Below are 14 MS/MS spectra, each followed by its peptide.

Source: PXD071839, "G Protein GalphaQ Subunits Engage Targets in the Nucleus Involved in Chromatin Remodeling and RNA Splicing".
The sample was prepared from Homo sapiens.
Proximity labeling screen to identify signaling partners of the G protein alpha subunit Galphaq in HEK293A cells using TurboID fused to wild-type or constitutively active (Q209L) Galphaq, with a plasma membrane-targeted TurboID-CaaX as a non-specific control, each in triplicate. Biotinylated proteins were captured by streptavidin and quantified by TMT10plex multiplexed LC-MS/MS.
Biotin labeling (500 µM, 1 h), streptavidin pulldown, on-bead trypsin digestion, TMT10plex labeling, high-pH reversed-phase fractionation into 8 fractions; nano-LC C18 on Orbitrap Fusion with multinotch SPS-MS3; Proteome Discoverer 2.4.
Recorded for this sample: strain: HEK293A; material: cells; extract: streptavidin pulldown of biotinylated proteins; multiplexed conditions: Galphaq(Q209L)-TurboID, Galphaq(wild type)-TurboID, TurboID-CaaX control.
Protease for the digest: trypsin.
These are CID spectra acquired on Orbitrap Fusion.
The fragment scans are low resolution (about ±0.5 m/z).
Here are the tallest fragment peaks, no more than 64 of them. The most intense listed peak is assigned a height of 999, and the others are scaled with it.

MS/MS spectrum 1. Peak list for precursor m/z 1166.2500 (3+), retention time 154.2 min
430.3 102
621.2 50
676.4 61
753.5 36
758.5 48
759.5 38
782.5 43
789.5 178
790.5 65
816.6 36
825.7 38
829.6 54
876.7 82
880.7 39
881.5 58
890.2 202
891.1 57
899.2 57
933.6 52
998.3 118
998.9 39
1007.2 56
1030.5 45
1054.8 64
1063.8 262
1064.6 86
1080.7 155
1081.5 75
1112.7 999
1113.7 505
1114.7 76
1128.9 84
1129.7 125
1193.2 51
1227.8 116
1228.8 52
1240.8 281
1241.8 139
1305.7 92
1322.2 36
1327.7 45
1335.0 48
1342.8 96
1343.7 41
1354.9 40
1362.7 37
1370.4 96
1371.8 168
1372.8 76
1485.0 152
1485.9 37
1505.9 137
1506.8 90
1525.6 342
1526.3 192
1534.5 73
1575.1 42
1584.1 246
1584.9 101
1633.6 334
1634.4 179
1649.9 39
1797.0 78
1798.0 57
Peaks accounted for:
y4	430.3
y7 +QTV	758.5
y8 +A	829.6
y10 +PW	1112.7
y11 +Q	1240.8
y11++	621.2
y12 +M	1371.8
b3 +[TMTpro]-GQW	676.4
b4 +L	789.5
b5 +S	876.7
b6 +G	933.6
b7 +F	1080.7
b8 +F	1227.8
b9 +D	1342.8
b10 +Y	1505.9
b12 +GS	1649.9
b13 +F	1797.0
b15++ +SE	1007.2
b16++ +I	1063.8
b17++ +M	1128.9
b18++ +Q	1193.2
b21++ +PWA	1370.4
b24++ +QTV	1534.5
b25++ +V	1584.1
b26++ +V	1633.6
b15-H2O++	998.3
b16-H2O++	1054.8
b24-H2O++	1525.6
b23++ or y13	1485.0
b4 13C	790.5
b7 13C	1081.5
y10 13C	1113.7
b8 13C	1228.8
b9 13C	1343.7
y12 13C	1372.8
b10 13C	1506.8
b13 13C	1798.0
Putative peptide: [TMTpro]-GQWLSGFFDYGSFSEIMQPWAQTVVVGR - 0.99
Calculated mass: 3495.7246 Da
Cleavages seen: 19 of 27
Protein: Acetyl-CoA carboxylase 1 (ACACA, Q13085)
Species: Homo sapiens
Residues whose order the peaks leave open: G1-W3, G11-S12, S14-E15, P19-W20, Q22-V24, G27-R28

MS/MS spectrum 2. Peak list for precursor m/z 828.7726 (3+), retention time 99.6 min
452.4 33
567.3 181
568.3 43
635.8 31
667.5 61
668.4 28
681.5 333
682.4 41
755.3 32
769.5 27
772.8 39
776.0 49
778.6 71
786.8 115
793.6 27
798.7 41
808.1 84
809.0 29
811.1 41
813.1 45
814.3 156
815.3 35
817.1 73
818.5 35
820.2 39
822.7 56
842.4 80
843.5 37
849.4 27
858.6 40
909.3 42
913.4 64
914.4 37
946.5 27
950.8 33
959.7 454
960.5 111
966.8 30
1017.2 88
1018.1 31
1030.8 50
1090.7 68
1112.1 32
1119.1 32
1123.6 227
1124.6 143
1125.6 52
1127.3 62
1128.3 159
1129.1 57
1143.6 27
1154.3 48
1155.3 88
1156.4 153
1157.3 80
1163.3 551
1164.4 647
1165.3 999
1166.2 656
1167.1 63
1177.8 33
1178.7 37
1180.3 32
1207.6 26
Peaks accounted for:
y6	755.3
y7 +S	842.4
y8 +A	913.4
y10 +PL	1123.6
y12++ +C[Carbamidomethyl]K[TMTpro]	858.6
y14++ +TT	959.7
y15++ +D	1017.2
b1 +[TMTpro]-F	452.4
b2 +D	567.3
b6++	681.5
b8++ +PL	786.8
b14++	1112.1
b15++ +S	1155.3
b2 13C	568.3
y7 13C	843.5
y8 13C	914.4
y10 13C	1124.6
Putative peptide: [TMTpro]-FDTTC[Carbamidomethyl]K[TMTpro]PLASTTQYSR - 0.99
Calculated mass: 2483.2976 Da
Cleavages seen: 9 of 15
Protein: Myoferlin (MYOF, Q9NZM1)
Species: Homo sapiens
Residues whose order the peaks leave open: C5-K6, P7-L8, T11-Y14

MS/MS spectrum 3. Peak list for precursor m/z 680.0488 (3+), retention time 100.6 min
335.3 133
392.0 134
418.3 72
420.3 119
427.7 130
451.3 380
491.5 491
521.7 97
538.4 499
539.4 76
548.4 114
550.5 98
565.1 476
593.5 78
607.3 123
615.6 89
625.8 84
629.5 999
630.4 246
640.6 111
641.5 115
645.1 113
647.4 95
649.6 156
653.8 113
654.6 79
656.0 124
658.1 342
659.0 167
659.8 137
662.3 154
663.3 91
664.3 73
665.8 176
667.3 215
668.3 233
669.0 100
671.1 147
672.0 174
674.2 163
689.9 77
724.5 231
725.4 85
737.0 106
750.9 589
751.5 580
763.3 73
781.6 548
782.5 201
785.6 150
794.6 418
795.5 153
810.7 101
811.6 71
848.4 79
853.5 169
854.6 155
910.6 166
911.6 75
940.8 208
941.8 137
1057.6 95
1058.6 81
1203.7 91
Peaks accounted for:
y1 +K[TMTpro]	451.3
y2 +S	538.4
y3 +E	667.3
y4 +G	724.5
y5 +G	781.6
y6 +E	910.6
y7 +F	1057.6
y8++ +Q	593.5
b1 +[TMTpro]-L	418.3
b3++ +HN	335.3
b4++ +L	392.0
b5 +A	853.5
b6++ +Q	491.5
b7++ +F	565.1
b8++ +E	629.5
b9++ +G	658.1
b11++ +GE	750.9
b12++ +S	794.6
b12-H2O++	785.6
a3	641.5
precursor-H2O+++	674.2
y2 13C	539.4
y4 13C	725.4
y6 13C	911.6
y7 13C	1058.6
Putative peptide: [TMTpro]-LHNLAQFEGGESK[TMTpro] - 0.99
Calculated mass: 2037.1140 Da
Cleavages seen: 11 of 12
Protein: Transformation/transcription domain-associated protein (TRRAP, Q9Y4A5)
Species: Homo sapiens
Residues whose order the peaks leave open: H2-N3

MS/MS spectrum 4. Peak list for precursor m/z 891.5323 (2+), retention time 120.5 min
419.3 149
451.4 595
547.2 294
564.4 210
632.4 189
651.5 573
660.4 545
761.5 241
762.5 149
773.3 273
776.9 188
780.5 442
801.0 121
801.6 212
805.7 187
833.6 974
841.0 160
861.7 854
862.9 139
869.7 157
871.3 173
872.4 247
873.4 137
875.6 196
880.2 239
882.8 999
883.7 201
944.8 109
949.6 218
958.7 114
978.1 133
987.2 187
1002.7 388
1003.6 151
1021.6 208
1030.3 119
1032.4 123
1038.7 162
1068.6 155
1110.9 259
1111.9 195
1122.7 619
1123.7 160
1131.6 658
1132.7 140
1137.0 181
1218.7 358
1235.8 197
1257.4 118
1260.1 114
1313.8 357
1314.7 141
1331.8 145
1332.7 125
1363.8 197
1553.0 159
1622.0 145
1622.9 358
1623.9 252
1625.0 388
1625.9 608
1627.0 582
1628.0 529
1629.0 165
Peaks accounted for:
y1 +K[TMTpro]	451.4
y2 +L	564.4
y3 +S	651.5
y4 +E	780.5
y6 +QL	1021.6
y7 +T	1122.7
y8 +I	1235.8
y9 +Q	1363.8
b1 +[TMTpro]-N	419.3
b2 +Q	547.2
b3 +I	660.4
b4 +T	761.5
b6 +QL	1002.7
b7 +E	1131.6
b8 +S	1218.7
b9 +L	1331.8
y5-H2O	875.6
b9-H2O	1313.8
a3	632.4
precursor-H2O++	882.8
y7 13C	1123.7
b7 13C	1132.7
b9 13C	1332.7
Putative peptide: [TMTpro]-NQITQLESLK[TMTpro] - 0.99
Calculated mass: 1781.0544 Da
Cleavages seen: 8 of 9
Protein: Centrosomal protein of 55 kDa (CEP55, Q53EZ4)
Species: Homo sapiens
Residues whose order the peaks leave open: Q5-L6

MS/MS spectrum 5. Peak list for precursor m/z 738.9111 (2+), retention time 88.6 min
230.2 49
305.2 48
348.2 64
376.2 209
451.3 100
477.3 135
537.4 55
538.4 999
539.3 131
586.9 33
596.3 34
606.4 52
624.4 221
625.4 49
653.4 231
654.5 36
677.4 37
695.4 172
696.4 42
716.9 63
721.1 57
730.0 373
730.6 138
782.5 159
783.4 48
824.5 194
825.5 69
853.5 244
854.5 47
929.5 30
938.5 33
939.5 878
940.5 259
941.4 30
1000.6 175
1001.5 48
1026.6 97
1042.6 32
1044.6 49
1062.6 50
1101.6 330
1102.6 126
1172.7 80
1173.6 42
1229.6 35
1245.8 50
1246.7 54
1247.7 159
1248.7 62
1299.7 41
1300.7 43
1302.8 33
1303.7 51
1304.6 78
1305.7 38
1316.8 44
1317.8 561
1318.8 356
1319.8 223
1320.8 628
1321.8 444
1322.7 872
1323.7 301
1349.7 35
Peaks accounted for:
y1 +K[TMTpro]	451.3
y2 +S	538.4
y3 +D	653.4
y4 +E	782.5
y5 +A	853.5
y6 +F	1000.6
y7 +T	1101.6
b1 +[TMTpro]-A	376.2
b2 +T	477.3
b3 +F	624.4
b4 +A	695.4
b5 +E	824.5
b6 +D	939.5
b7 +S	1026.6
b3-H2O	606.4
b4-H2O	677.4
a1	348.2
precursor-H2O++	730.0
y2 13C	539.3
b3 13C	625.4
y3 13C	654.5
b4 13C	696.4
y4 13C	783.4
b5 13C	825.5
y5 13C	854.5
b6 13C	940.5
y6 13C	1001.5
y7 13C	1102.6
Putative peptide: [TMTpro]-ATFAEDSK[TMTpro] - 0.99
Calculated mass: 1475.8117 Da
Cleavages seen: 7 of 7
Protein: Endothelin-converting enzyme 1 (ECE1, P42892)
Species: Homo sapiens
Residues whose order the peaks leave open: none

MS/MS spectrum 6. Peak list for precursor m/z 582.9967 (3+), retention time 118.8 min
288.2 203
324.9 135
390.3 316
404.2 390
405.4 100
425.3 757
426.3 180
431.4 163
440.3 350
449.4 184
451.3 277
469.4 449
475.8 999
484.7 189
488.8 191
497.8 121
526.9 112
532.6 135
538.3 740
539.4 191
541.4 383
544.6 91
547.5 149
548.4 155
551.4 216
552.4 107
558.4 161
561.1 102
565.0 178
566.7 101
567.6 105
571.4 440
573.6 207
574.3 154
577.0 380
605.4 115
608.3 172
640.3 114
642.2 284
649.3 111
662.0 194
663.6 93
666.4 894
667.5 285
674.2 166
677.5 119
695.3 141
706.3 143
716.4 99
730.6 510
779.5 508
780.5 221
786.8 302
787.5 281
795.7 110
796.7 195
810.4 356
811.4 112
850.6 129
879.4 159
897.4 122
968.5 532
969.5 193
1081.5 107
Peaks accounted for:
y2 +LR	288.2
y3 +H	425.3
y4 +I	538.3
y5 +Q	666.4
y6 +L	779.5
y6++	390.3
y7 +A	850.6
y8++ +S	469.4
y9++ +D	526.9
b1 +[TMTpro]-V	404.2
b2 +F	551.4
b3 +G	608.3
b4 +S	695.3
b5 +D	810.4
b6 +S	897.4
b6++	449.4
b7 +A	968.5
b7++	484.7
b8 +L	1081.5
b8++	541.4
b9++ +Q	605.4
b10++ +I	662.0
b11++ +H	730.6
b12++ +L	786.8
y5-NH3	649.3
b6-H2O	879.4
b6-H2O++	440.3
b7-H2O++	475.8
precursor-H2O+++	577.0
b1 13C	405.4
y3 13C	426.3
y4 13C	539.4
y5 13C	667.5
y6 13C	780.5
b5 13C	811.4
b7 13C	969.5
Putative peptide: [TMTpro]-VFGSDSALQIHLR - 0.99
Calculated mass: 1745.9749 Da
Cleavages seen: 12 of 12
Residues whose order the peaks leave open: none

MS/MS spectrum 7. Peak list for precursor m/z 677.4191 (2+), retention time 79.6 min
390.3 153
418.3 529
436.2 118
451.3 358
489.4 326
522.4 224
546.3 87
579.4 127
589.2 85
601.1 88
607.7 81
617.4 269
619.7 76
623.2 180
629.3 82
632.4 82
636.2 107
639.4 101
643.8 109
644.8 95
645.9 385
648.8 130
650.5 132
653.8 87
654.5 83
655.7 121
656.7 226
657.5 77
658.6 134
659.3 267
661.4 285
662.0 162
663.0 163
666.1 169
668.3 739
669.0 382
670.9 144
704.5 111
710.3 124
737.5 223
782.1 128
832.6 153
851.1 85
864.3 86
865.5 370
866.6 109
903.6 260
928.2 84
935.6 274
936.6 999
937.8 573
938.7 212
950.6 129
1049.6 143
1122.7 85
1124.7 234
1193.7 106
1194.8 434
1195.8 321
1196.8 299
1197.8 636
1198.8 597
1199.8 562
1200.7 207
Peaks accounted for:
y1 +K[TMTpro]	451.3
y2 +A	522.4
y3 +Q	650.5
y4 +S	737.5
y6 +GA	865.5
y7 +A	936.6
b1 +[TMTpro]-L	418.3
b2 +A	489.4
b3 +G	546.3
b4 +A	617.4
b5 +S	704.5
b6 +Q	832.6
b7 +A	903.6
a1	390.3
precursor-H2O++	668.3
y6 13C	866.6
y7 13C	937.8
Putative peptide: [TMTpro]-LAGASQAK[TMTpro] - 0.99
Calculated mass: 1352.8273 Da
Cleavages seen: 7 of 7
Protein: SH3 domain-containing protein 19 (SH3D19, Q5HYK7)
Species: Homo sapiens
Residues whose order the peaks leave open: none

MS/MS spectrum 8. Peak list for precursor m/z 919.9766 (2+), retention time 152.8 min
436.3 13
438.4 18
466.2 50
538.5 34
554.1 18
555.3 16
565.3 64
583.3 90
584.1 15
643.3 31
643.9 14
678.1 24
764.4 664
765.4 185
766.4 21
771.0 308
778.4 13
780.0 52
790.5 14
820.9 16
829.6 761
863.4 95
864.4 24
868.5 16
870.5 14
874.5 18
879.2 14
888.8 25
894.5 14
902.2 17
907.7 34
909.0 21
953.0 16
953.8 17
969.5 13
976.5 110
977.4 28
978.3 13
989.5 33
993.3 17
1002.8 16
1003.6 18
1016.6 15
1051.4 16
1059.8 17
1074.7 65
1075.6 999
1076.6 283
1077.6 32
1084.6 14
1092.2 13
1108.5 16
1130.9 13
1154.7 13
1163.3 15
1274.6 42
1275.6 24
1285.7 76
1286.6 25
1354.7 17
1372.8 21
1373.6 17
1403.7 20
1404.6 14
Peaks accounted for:
y6	764.4
y7 +V	863.4
y10 +PQW	1274.6
b2 +[TMTpro]-ME	565.3
b5 +PQW	976.5
b6 +V	1075.6
b8 +PI	1285.7
b9 +S	1372.8
y6 13C	765.4
y7 13C	864.4
b5 13C	977.4
b6 13C	1076.6
y10 13C	1275.6
b8 13C	1286.6
b9 13C	1373.6
Putative peptide: [TMTpro]-MEPQWVPISWVY - 0.99
Calculated mass: 1837.9398 Da
Cleavages seen: 5 of 11
Protein: Protein PALS2 (PALS2, Q9NZW5)
Species: Homo sapiens
Residues whose order the peaks leave open: M1-E2, P3-W5, P7-I8, W10-Y12

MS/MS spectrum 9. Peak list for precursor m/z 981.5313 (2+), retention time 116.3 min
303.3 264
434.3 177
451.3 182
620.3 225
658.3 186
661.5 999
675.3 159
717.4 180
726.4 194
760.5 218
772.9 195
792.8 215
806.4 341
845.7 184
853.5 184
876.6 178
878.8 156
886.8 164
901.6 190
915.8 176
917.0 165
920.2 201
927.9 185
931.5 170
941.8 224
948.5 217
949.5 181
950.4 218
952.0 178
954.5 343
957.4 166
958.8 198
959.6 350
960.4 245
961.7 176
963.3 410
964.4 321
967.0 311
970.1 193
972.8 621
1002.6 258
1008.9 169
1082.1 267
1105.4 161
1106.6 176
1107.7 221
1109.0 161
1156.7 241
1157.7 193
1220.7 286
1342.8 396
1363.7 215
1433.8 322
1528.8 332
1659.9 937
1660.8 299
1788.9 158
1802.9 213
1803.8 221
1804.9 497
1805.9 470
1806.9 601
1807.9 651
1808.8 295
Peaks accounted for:
y6	658.3
y11	1156.7
y13 +GE	1342.8
y15 +GE	1528.8
b1 +[TMTpro]-E	434.3
b3 +GE	620.3
b5 +GE	806.4
b11	1433.8
a7	948.5
precursor-H2O++	972.8
y11 13C	1157.7
Putative peptide: [TMTpro]-EGEGEGLQSLEIGIAR - 0.90
Calculated mass: 1961.0390 Da
Cleavages seen: 5 of 15
Protein: Protein AHNAK2 (AHNAK2, Q8IVF2)
Species: Homo sapiens
Residues whose order the peaks leave open: G2-E3, G4-E5, G6-L10, I12-R16

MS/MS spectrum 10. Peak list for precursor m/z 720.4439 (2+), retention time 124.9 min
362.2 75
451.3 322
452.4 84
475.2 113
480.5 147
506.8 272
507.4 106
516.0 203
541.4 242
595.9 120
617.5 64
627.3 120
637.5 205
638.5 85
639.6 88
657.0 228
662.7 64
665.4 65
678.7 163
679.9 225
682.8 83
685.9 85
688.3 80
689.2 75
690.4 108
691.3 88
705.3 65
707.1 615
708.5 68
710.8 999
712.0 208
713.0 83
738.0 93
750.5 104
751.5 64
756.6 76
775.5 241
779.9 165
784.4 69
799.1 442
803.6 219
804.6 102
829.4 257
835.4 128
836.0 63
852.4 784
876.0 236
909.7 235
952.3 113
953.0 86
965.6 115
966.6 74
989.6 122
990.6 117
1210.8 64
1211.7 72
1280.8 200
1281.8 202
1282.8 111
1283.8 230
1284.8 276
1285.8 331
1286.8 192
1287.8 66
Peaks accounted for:
y1 +K[TMTpro]	451.3
y2 +W	637.5
y3 +L	750.5
y5 +SQ	965.6
b1 +[TMTpro]-G	362.2
b2 +I	475.2
b4 +SQ	690.4
b5 +L	803.6
b6 +W	989.6
y1 13C	452.4
y2 13C	638.5
y3 13C	751.5
b5 13C	804.6
y5 13C	966.6
Putative peptide: [TMTpro]-GISQLWK[TMTpro] - 0.90
Calculated mass: 1438.8793 Da
Cleavages seen: 5 of 6
Residues whose order the peaks leave open: S3-Q4

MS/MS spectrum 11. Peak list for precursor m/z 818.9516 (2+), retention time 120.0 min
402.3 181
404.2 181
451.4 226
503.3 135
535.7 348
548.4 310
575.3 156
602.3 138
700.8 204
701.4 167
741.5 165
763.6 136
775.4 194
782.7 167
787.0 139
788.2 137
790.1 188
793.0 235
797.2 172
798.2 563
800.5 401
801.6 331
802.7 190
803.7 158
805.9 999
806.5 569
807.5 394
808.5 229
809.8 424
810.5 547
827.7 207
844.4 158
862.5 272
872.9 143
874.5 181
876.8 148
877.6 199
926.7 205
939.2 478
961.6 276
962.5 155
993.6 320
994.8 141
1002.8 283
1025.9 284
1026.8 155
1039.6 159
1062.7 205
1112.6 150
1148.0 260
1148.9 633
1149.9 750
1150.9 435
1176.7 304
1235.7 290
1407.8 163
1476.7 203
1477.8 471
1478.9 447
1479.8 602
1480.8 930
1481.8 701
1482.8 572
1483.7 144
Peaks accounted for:
y3 +NLR	402.3
y6 +MLE	775.4
y7 +V	874.5
y8 +S	961.6
y9 +T	1062.7
y10 +N	1176.7
b3 +[TMTpro]-GVN	575.3
b5 +TS	763.6
b6 +V	862.5
b7 +M	993.6
b9 +LE	1235.7
b6-H2O	844.4
precursor-H2O++	809.8
y8 13C	962.5
Putative peptide: [TMTpro]-GVNTSVMLENLR - 0.90
Calculated mass: 1635.8939 Da
Cleavages seen: 7 of 11
Protein: Sperm-associated antigen 5 (SPAG5, Q96R06)
Species: Homo sapiens
Residues whose order the peaks leave open: G1-V2, L8-E9, N10-R12

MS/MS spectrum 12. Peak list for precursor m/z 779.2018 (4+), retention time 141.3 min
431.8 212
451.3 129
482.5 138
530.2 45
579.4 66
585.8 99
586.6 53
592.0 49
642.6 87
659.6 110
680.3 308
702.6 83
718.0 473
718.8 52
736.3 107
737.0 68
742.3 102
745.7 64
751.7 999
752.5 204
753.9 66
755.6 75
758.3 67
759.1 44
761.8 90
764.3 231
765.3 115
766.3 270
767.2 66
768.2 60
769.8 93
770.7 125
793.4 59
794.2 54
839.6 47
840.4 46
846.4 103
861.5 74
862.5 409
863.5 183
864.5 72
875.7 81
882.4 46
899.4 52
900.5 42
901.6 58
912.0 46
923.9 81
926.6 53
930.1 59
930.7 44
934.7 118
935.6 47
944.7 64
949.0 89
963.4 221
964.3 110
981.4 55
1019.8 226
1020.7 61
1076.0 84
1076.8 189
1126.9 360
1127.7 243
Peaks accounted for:
y1 +K[TMTpro]	451.3
y2 +Q	579.4
y5 +PDA	862.5
y5++	431.8
y6++ +T	482.5
y7 +L	1076.8
y12++	745.7
b8++	585.8
b15++	934.7
b17++ +GL	1019.8
b18++ +L	1076.0
b19++ +T	1126.9
b9++ or a3	659.6
y6 or b16++	963.4
y5 13C	863.5
Putative peptide: [TMTpro]-ERPISLGIFPLPAGDGLLTPDAQK[TMTpro] - 0.90
Calculated mass: 3112.7782 Da
Cleavages seen: 8 of 23
Protein: C-Jun-amino-terminal kinase-interacting protein 4 (SPAG9, O60271)
Species: Homo sapiens
Residues whose order the peaks leave open: E1-I8, F9-P12, A13-D15, G16-L17, P20-A22

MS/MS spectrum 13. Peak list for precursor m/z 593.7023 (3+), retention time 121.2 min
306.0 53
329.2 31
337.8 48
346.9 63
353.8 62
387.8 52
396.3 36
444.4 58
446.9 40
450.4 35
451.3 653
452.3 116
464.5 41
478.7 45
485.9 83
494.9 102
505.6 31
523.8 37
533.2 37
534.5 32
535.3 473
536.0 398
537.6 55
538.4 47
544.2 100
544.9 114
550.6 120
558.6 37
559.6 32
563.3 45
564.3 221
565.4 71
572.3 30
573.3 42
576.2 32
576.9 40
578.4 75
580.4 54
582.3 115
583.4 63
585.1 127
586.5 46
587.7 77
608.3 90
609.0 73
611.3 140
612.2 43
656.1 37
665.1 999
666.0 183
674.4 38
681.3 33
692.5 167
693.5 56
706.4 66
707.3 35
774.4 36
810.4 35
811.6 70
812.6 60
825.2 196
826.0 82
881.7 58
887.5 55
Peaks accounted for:
y1 +K[TMTpro]	451.3
y2 +L	564.3
y3 +Q	692.5
b5	887.5
b7++ +TV	544.2
b9++ +QL	665.1
b6-H2O++	485.9
b7-H2O++	535.3
y1 13C	452.3
y2 13C	565.4
y3 13C	693.5
Putative peptide: [TMTpro]-QNNLLTVQLK[TMTpro] - 0.99
Calculated mass: 1778.0911 Da
Cleavages seen: 4 of 9
Protein: Intermembrane lipid transfer protein VPS13B (VPS13B, Q7Z7G8)
Species: Homo sapiens
Residues whose order the peaks leave open: Q1-L5, T6-V7

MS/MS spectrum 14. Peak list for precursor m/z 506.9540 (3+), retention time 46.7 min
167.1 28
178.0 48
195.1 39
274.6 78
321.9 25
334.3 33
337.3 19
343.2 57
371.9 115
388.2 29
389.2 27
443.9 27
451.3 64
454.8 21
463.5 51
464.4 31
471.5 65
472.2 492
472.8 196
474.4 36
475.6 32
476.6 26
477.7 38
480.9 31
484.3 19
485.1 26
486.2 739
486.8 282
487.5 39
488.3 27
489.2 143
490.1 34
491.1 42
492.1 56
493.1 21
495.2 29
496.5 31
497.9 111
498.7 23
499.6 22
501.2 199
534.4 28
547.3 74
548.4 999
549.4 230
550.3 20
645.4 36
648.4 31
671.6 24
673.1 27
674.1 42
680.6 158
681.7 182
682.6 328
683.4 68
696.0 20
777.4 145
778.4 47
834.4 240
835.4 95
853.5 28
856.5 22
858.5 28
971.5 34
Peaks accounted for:
y1 +K[TMTpro]	451.3
y2 +P	548.4
y4++ +GH	371.9
b2 +[TMTpro]-TQ	534.4
b3 +N	648.4
b4 +E	777.4
b5 +G	834.4
b6 +H	971.5
b6++	486.2
precursor-H2O+++	501.2
y2 13C	549.4
b4 13C	778.4
b5 13C	835.4
Putative peptide: [TMTpro]-TQNEGHPK[TMTpro] - 0.99
Calculated mass: 1517.8447 Da
Cleavages seen: 6 of 7
Protein: Peptidyl-prolyl cis-trans isomerase FKBP7 (FKBP7, Q9Y680)
Species: Homo sapiens
Residues whose order the peaks leave open: T1-Q2